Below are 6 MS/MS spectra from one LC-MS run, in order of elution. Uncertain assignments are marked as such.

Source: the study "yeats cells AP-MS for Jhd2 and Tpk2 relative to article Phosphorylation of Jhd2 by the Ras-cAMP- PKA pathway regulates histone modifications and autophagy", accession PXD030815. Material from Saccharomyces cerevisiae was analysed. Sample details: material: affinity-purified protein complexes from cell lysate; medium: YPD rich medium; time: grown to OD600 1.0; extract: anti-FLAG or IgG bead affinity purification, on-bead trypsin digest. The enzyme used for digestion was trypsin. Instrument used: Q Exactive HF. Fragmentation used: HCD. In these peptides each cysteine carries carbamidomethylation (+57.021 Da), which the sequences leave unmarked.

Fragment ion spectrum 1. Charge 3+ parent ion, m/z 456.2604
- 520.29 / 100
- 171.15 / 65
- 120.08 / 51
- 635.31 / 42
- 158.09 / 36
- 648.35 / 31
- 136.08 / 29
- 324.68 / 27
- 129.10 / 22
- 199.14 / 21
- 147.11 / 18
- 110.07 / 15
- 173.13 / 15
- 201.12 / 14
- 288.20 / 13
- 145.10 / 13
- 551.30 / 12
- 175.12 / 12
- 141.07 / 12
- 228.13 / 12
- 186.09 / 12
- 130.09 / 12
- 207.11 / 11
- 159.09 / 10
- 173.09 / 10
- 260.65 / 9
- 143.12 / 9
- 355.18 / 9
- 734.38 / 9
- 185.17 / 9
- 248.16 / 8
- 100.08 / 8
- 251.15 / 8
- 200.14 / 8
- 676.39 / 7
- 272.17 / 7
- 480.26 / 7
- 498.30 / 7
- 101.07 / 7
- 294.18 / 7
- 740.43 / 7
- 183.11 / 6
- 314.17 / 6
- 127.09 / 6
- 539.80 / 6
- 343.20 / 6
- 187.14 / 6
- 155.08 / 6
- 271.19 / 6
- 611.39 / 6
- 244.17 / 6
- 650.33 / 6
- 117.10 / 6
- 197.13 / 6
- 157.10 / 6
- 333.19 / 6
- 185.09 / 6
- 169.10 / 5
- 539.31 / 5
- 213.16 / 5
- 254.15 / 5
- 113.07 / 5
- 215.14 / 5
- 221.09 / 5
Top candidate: ATVQNLEIHITK
Confidence in the match: strong
Alternative assignments: none found
Labelled peaks:
- 520.29 / 100 [unknown]
- 171.15 / 65 [unknown]
- 120.08 / 51 [unknown]
- 635.31 / 42 [unknown]
- 158.09 / 36 [unknown]
- 648.35 / 31 [unknown]
- 136.08 / 29 [unknown]
- 324.68 / 27 [unknown]
- 129.10 / 22 [y1-H2O]
- 199.14 / 21 [unknown]
- 147.11 / 18 [y1]
- 110.07 / 15 [imm. H]
- 173.13 / 15 [unknown]
- 201.12 / 14 [unknown]
- 288.20 / 13 [unknown]
- 145.10 / 13 [a2]
- 551.30 / 12 [unknown]
- 175.12 / 12 [unknown]
- 141.07 / 12 [unknown]
- 228.13 / 12 [unknown]
- 186.09 / 12 [unknown]
- 130.09 / 12 [y1-NH3]
- 207.11 / 11 [unknown]
- 159.09 / 10 [unknown]
- 173.09 / 10 [b2]
- 260.65 / 9 [unknown]
- 143.12 / 9 [unknown]
- 355.18 / 9 [unknown]
- 734.38 / 9 [unknown]
- 185.17 / 9 [unknown]
- 248.16 / 8 [y2]
- 100.08 / 8 [unknown]
- 251.15 / 8 [unknown]
- 200.14 / 8 [unknown]
- 676.39 / 7 [unknown]
- 272.17 / 7 [unknown]
- 480.26 / 7 [unknown]
- 498.30 / 7 [y4]
- 101.07 / 7 [imm. Q]
- 294.18 / 7 [unknown]
- 740.43 / 7 [y6]
- 183.11 / 6 [unknown]
- 314.17 / 6 [unknown]
- 127.09 / 6 [unknown]
- 539.80 / 6 [y9-NH3²⁺]
- 343.20 / 6 [unknown]
- 187.14 / 6 [unknown]
- 155.08 / 6 [b2-H2O]
- 271.19 / 6 [unknown]
- 611.39 / 6 [y5]
- 244.17 / 6 [a3]
- 650.33 / 6 [unknown]
- 117.10 / 6 [unknown]
- 197.13 / 6 [unknown]
- 157.10 / 6 [unknown]
- 333.19 / 6 [unknown]
- 185.09 / 6 [unknown]
- 169.10 / 5 [unknown]
- 539.31 / 5 [y9-H2O²⁺]
- 213.16 / 5 [unknown]
- 254.15 / 5 [b3-H2O]
- 113.07 / 5 [unknown]
- 215.14 / 5 [unknown]
- 221.09 / 5 [unknown]

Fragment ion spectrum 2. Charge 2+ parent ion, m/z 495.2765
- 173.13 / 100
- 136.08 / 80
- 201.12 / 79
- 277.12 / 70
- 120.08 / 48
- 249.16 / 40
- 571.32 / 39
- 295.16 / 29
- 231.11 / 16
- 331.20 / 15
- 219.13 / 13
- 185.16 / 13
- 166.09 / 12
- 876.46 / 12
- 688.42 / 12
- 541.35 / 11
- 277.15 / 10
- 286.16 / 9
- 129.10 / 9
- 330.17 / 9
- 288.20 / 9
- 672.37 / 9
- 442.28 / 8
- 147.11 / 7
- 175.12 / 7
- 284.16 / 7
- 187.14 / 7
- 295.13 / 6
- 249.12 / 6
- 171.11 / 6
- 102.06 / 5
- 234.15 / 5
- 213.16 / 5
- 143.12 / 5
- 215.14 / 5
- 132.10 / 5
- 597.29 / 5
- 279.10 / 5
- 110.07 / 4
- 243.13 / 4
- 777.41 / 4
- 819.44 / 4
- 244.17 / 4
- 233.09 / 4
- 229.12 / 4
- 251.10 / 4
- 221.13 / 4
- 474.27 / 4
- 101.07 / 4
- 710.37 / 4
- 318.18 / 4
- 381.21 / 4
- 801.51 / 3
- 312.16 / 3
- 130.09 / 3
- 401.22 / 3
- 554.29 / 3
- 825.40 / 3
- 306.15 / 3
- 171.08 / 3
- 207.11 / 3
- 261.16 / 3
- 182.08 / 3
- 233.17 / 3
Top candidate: LGFTPGELR
Confidence in the match: very strong
Alternative assignments: none found
Labelled peaks:
- 173.13 / 100 [unknown]
- 136.08 / 80 [unknown]
- 201.12 / 79 [unknown]
- 277.12 / 70 [unknown]
- 120.08 / 48 [imm. F]
- 249.16 / 40 [unknown]
- 571.32 / 39 [y5]
- 295.16 / 29 [unknown]
- 231.11 / 16 [unknown]
- 331.20 / 15 [unknown]
- 219.13 / 13 [unknown]
- 185.16 / 13 [unknown]
- 166.09 / 12 [unknown]
- 876.46 / 12 [y8]
- 688.42 / 12 [unknown]
- 541.35 / 11 [unknown]
- 277.15 / 10 [unknown]
- 286.16 / 9 [y5²⁺]
- 129.10 / 9 [unknown]
- 330.17 / 9 [unknown]
- 288.20 / 9 [y2]
- 672.37 / 9 [y6]
- 442.28 / 8 [unknown]
- 147.11 / 7 [unknown]
- 175.12 / 7 [y1]
- 284.16 / 7 [unknown]
- 187.14 / 7 [unknown]
- 295.13 / 6 [unknown]
- 249.12 / 6 [unknown]
- 171.11 / 6 [b2]
- 102.06 / 5 [imm. E]
- 234.15 / 5 [unknown]
- 213.16 / 5 [unknown]
- 143.12 / 5 [a2]
- 215.14 / 5 [unknown]
- 132.10 / 5 [unknown]
- 597.29 / 5 [unknown]
- 279.10 / 5 [unknown]
- 110.07 / 4 [unknown]
- 243.13 / 4 [unknown]
- 777.41 / 4 [unknown]
- 819.44 / 4 [y7]
- 244.17 / 4 [unknown]
- 233.09 / 4 [unknown]
- 229.12 / 4 [unknown]
- 251.10 / 4 [unknown]
- 221.13 / 4 [unknown]
- 474.27 / 4 [y4]
- 101.07 / 4 [unknown]
- 710.37 / 4 [unknown]
- 318.18 / 4 [b3]
- 381.21 / 4 [unknown]
- 801.51 / 3 [unknown]
- 312.16 / 3 [unknown]
- 130.09 / 3 [unknown]
- 401.22 / 3 [b4-H2O]
- 554.29 / 3 [y5-NH3]
- 825.40 / 3 [unknown]
- 306.15 / 3 [GFT internal]
- 171.08 / 3 [unknown]
- 207.11 / 3 [unknown]
- 261.16 / 3 [unknown]
- 182.08 / 3 [unknown]
- 233.17 / 3 [unknown]

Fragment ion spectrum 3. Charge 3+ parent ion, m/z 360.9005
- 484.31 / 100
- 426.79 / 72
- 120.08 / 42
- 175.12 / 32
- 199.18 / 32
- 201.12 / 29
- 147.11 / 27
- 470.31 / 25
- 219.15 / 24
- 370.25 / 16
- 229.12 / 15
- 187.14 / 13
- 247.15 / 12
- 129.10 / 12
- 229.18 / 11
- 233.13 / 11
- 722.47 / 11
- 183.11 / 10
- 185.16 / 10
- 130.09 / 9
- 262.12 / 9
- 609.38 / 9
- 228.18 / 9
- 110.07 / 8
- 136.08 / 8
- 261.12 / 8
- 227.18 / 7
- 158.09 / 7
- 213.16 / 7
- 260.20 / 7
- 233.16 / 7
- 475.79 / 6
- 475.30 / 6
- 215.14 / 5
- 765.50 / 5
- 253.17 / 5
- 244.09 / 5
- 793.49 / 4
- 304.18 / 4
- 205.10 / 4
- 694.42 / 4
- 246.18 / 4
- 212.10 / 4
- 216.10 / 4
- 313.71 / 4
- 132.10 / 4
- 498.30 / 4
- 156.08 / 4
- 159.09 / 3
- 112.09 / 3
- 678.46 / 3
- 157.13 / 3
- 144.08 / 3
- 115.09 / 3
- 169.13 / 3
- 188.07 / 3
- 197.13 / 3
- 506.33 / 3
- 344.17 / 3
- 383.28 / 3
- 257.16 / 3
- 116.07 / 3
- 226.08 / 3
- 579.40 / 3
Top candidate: LDLLRPVVR
Confidence in the match: very strong
Alternative assignments: none found
Labelled peaks:
- 484.31 / 100 [y8²⁺]
- 426.79 / 72 [y7²⁺]
- 120.08 / 42 [unknown]
- 175.12 / 32 [y1]
- 199.18 / 32 [LL-CO internal]
- 201.12 / 29 [a2]
- 147.11 / 27 [unknown]
- 470.31 / 25 [y4]
- 219.15 / 24 [unknown]
- 370.25 / 16 [y6²⁺]
- 229.12 / 15 [b2]
- 187.14 / 13 [unknown]
- 247.15 / 12 [unknown]
- 129.10 / 12 [unknown]
- 229.18 / 11 [unknown]
- 233.13 / 11 [unknown]
- 722.47 / 11 [y6-NH3]
- 183.11 / 10 [unknown]
- 185.16 / 10 [unknown]
- 130.09 / 9 [unknown]
- 262.12 / 9 [unknown]
- 609.38 / 9 [y5-NH3]
- 228.18 / 9 [unknown]
- 110.07 / 8 [unknown]
- 136.08 / 8 [unknown]
- 261.12 / 8 [unknown]
- 227.18 / 7 [LL internal]
- 158.09 / 7 [y1-NH3]
- 213.16 / 7 [unknown]
- 260.20 / 7 [unknown]
- 233.16 / 7 [unknown]
- 475.79 / 6 [y8-NH3²⁺]
- 475.30 / 6 [y8-H2O²⁺]
- 215.14 / 5 [unknown]
- 765.50 / 5 [unknown]
- 253.17 / 5 [unknown]
- 244.09 / 5 [unknown]
- 793.49 / 4 [unknown]
- 304.18 / 4 [unknown]
- 205.10 / 4 [unknown]
- 694.42 / 4 [unknown]
- 246.18 / 4 [unknown]
- 212.10 / 4 [unknown]
- 216.10 / 4 [unknown]
- 313.71 / 4 [y5²⁺]
- 132.10 / 4 [unknown]
- 498.30 / 4 [DLLR internal]
- 156.08 / 4 [unknown]
- 159.09 / 3 [unknown]
- 112.09 / 3 [imm. R-NH3]
- 678.46 / 3 [unknown]
- 157.13 / 3 [unknown]
- 144.08 / 3 [unknown]
- 115.09 / 3 [unknown]
- 169.13 / 3 [PV-CO internal]
- 188.07 / 3 [unknown]
- 197.13 / 3 [PV internal]
- 506.33 / 3 [unknown]
- 344.17 / 3 [unknown]
- 383.28 / 3 [LLR internal]
- 257.16 / 3 [y2-NH3]
- 116.07 / 3 [unknown]
- 226.08 / 3 [unknown]
- 579.40 / 3 [unknown]

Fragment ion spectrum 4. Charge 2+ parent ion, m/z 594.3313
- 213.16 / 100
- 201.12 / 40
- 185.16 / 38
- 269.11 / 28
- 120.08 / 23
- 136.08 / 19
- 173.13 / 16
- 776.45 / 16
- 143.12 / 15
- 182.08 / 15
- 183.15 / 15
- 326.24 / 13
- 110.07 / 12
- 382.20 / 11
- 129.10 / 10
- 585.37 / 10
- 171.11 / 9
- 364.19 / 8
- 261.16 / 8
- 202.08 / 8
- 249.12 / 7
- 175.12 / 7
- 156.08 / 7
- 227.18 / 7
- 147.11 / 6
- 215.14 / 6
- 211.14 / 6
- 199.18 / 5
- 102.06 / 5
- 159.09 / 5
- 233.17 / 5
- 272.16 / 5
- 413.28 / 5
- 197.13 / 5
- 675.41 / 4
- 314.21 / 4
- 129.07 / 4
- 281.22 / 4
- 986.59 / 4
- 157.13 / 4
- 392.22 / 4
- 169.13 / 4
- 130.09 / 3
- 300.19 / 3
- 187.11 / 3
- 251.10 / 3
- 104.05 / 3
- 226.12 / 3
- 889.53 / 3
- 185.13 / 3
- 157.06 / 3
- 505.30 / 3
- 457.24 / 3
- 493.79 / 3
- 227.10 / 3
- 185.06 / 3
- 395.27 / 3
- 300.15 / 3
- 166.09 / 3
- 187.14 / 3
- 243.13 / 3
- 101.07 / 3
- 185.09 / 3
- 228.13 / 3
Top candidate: SNPITAVITGSK
Confidence in the match: moderate
Alternative assignments: none found
Labelled peaks:
- 213.16 / 100 [unknown]
- 201.12 / 40 [unknown]
- 185.16 / 38 [unknown]
- 269.11 / 28 [unknown]
- 120.08 / 23 [unknown]
- 136.08 / 19 [unknown]
- 173.13 / 16 [unknown]
- 776.45 / 16 [y8]
- 143.12 / 15 [unknown]
- 182.08 / 15 [unknown]
- 183.15 / 15 [unknown]
- 326.24 / 13 [unknown]
- 110.07 / 12 [unknown]
- 382.20 / 11 [unknown]
- 129.10 / 10 [y1-H2O]
- 585.37 / 10 [unknown]
- 171.11 / 9 [unknown]
- 364.19 / 8 [unknown]
- 261.16 / 8 [unknown]
- 202.08 / 8 [b2]
- 249.12 / 7 [unknown]
- 175.12 / 7 [unknown]
- 156.08 / 7 [unknown]
- 227.18 / 7 [unknown]
- 147.11 / 6 [y1]
- 215.14 / 6 [unknown]
- 211.14 / 6 [unknown]
- 199.18 / 5 [unknown]
- 102.06 / 5 [unknown]
- 159.09 / 5 [unknown]
- 233.17 / 5 [unknown]
- 272.16 / 5 [unknown]
- 413.28 / 5 [unknown]
- 197.13 / 5 [unknown]
- 675.41 / 4 [y7]
- 314.21 / 4 [unknown]
- 129.07 / 4 [unknown]
- 281.22 / 4 [unknown]
- 986.59 / 4 [y10]
- 157.13 / 4 [unknown]
- 392.22 / 4 [y4]
- 169.13 / 4 [unknown]
- 130.09 / 3 [y1-NH3]
- 300.19 / 3 [unknown]
- 187.11 / 3 [unknown]
- 251.10 / 3 [unknown]
- 104.05 / 3 [unknown]
- 226.12 / 3 [unknown]
- 889.53 / 3 [y9]
- 185.13 / 3 [unknown]
- 157.06 / 3 [unknown]
- 505.30 / 3 [y5]
- 457.24 / 3 [unknown]
- 493.79 / 3 [y10²⁺]
- 227.10 / 3 [unknown]
- 185.06 / 3 [b2-NH3]
- 395.27 / 3 [unknown]
- 300.15 / 3 [unknown]
- 166.09 / 3 [unknown]
- 187.14 / 3 [unknown]
- 243.13 / 3 [unknown]
- 101.07 / 3 [unknown]
- 185.09 / 3 [unknown]
- 228.13 / 3 [unknown]

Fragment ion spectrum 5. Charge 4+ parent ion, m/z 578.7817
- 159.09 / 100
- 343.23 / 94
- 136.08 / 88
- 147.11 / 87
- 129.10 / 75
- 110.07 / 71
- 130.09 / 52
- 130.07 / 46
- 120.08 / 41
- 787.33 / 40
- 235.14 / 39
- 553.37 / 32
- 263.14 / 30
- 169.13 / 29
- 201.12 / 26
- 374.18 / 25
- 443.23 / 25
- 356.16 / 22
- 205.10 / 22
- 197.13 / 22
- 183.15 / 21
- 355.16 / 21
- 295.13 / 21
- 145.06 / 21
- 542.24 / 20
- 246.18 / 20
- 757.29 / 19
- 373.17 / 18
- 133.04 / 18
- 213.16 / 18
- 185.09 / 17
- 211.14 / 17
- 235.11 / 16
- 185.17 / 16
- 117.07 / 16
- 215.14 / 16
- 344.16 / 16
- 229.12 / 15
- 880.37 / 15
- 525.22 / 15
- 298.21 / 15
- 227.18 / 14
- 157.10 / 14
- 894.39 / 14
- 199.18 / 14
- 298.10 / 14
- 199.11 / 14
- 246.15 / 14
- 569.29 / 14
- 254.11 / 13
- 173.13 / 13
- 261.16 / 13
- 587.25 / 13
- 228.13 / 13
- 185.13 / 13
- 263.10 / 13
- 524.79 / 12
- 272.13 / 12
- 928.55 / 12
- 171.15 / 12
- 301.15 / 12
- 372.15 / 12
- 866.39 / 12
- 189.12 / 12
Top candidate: SGVCHTDLHAWHGDWPLPVK
Confidence in the match: strong
Alternative assignments: none found
Labelled peaks:
- 159.09 / 100 [imm. W]
- 343.23 / 94 [y3]
- 136.08 / 88 [unknown]
- 147.11 / 87 [y1]
- 129.10 / 75 [y1-H2O]
- 110.07 / 71 [imm. H]
- 130.09 / 52 [y1-NH3]
- 130.07 / 46 [unknown]
- 120.08 / 41 [unknown]
- 787.33 / 40 [b14²⁺]
- 235.14 / 39 [unknown]
- 553.37 / 32 [y5]
- 263.14 / 30 [unknown]
- 169.13 / 29 [unknown]
- 201.12 / 26 [unknown]
- 374.18 / 25 [unknown]
- 443.23 / 25 [unknown]
- 356.16 / 22 [unknown]
- 205.10 / 22 [unknown]
- 197.13 / 22 [unknown]
- 183.15 / 21 [unknown]
- 355.16 / 21 [unknown]
- 295.13 / 21 [unknown]
- 145.06 / 21 [b2]
- 542.24 / 20 [unknown]
- 246.18 / 20 [y2]
- 757.29 / 19 [b7]
- 373.17 / 18 [unknown]
- 133.04 / 18 [imm. C(cam)]
- 213.16 / 18 [unknown]
- 185.09 / 17 [unknown]
- 211.14 / 17 [unknown]
- 235.11 / 16 [unknown]
- 185.17 / 16 [unknown]
- 117.07 / 16 [a2]
- 215.14 / 16 [unknown]
- 344.16 / 16 [unknown]
- 229.12 / 15 [unknown]
- 880.37 / 15 [b15²⁺]
- 525.22 / 15 [unknown]
- 298.21 / 15 [unknown]
- 227.18 / 14 [unknown]
- 157.10 / 14 [unknown]
- 894.39 / 14 [unknown]
- 199.18 / 14 [unknown]
- 298.10 / 14 [unknown]
- 199.11 / 14 [unknown]
- 246.15 / 14 [unknown]
- 569.29 / 14 [unknown]
- 254.11 / 13 [unknown]
- 173.13 / 13 [unknown]
- 261.16 / 13 [unknown]
- 587.25 / 13 [b15³⁺]
- 228.13 / 13 [unknown]
- 185.13 / 13 [unknown]
- 263.10 / 13 [unknown]
- 524.79 / 12 [y9²⁺]
- 272.13 / 12 [unknown]
- 928.55 / 12 [unknown]
- 171.15 / 12 [unknown]
- 301.15 / 12 [unknown]
- 372.15 / 12 [unknown]
- 866.39 / 12 [unknown]
- 189.12 / 12 [unknown]

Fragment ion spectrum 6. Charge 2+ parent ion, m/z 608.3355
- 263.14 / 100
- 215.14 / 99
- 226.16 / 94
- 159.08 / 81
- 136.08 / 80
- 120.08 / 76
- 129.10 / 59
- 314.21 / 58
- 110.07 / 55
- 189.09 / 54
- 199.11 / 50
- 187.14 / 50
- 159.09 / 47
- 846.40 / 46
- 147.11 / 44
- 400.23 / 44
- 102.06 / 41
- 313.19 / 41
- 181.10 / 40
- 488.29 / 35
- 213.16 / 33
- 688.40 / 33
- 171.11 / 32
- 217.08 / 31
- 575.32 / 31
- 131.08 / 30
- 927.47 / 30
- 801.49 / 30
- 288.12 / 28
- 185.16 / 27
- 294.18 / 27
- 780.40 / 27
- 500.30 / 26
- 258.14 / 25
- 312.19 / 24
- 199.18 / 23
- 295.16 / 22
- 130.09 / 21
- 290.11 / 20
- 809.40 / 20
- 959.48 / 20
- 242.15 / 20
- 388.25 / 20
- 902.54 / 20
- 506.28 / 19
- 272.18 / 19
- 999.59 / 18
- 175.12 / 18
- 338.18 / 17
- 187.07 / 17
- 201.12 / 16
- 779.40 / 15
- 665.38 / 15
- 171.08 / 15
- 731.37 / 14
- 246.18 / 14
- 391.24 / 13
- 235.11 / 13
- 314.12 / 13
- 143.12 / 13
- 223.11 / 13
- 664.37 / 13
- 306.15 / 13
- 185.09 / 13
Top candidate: SEPTIISPKPF
Confidence in the match: very strong
Alternative assignments: none found
Labelled peaks:
- 263.14 / 100 [y2]
- 215.14 / 99 [unknown]
- 226.16 / 94 [unknown]
- 159.08 / 81 [unknown]
- 136.08 / 80 [unknown]
- 120.08 / 76 [imm. F]
- 129.10 / 59 [unknown]
- 314.21 / 58 [IIS internal]
- 110.07 / 55 [unknown]
- 189.09 / 54 [a2]
- 199.11 / 50 [unknown]
- 187.14 / 50 [unknown]
- 159.09 / 47 [unknown]
- 846.40 / 46 [unknown]
- 147.11 / 44 [unknown]
- 400.23 / 44 [unknown]
- 102.06 / 41 [imm. E]
- 313.19 / 41 [SPK internal]
- 181.10 / 40 [unknown]
- 488.29 / 35 [y4]
- 213.16 / 33 [unknown]
- 688.40 / 33 [y6]
- 171.11 / 32 [unknown]
- 217.08 / 31 [b2]
- 575.32 / 31 [y5]
- 131.08 / 30 [unknown]
- 927.47 / 30 [unknown]
- 801.49 / 30 [y7]
- 288.12 / 28 [unknown]
- 185.16 / 27 [unknown]
- 294.18 / 27 [PTI-H2O internal]
- 780.40 / 27 [unknown]
- 500.30 / 26 [y9²⁺]
- 258.14 / 25 [unknown]
- 312.19 / 24 [PTI internal]
- 199.18 / 23 [unknown]
- 295.16 / 22 [unknown]
- 130.09 / 21 [unknown]
- 290.11 / 20 [unknown]
- 809.40 / 20 [unknown]
- 959.48 / 20 [unknown]
- 242.15 / 20 [unknown]
- 388.25 / 20 [unknown]
- 902.54 / 20 [y8]
- 506.28 / 19 [unknown]
- 272.18 / 19 [unknown]
- 999.59 / 18 [y9]
- 175.12 / 18 [unknown]
- 338.18 / 17 [unknown]
- 187.07 / 17 [unknown]
- 201.12 / 16 [unknown]
- 779.40 / 15 [unknown]
- 665.38 / 15 [unknown]
- 171.08 / 15 [unknown]
- 731.37 / 14 [unknown]
- 246.18 / 14 [unknown]
- 391.24 / 13 [y3]
- 235.11 / 13 [unknown]
- 314.12 / 13 [unknown]
- 143.12 / 13 [unknown]
- 223.11 / 13 [unknown]
- 664.37 / 13 [unknown]
- 306.15 / 13 [unknown]
- 185.09 / 13 [unknown]